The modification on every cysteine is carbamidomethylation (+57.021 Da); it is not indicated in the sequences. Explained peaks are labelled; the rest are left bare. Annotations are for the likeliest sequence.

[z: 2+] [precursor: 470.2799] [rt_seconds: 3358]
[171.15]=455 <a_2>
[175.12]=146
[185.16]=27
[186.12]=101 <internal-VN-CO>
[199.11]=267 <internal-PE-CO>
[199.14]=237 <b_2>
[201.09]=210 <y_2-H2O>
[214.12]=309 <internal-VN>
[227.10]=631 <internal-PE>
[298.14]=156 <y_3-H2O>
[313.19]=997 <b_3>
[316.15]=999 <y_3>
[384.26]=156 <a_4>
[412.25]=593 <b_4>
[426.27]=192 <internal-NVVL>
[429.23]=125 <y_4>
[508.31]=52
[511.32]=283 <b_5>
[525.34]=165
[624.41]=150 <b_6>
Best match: VVNVVLPEA
Confidence: very high, 98%
Competing matches: n/a
Modifications: none; Mass error: +1.7 ppm; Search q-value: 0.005; Residues whose order the peaks leave open: P7-A9

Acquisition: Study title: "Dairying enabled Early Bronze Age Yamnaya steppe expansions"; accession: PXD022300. Recorded for this sample: organism: Homo sapiens; material: dental calculus (ancient). Enzyme: trypsin. Mass spectrometer used: Q Exactive HF.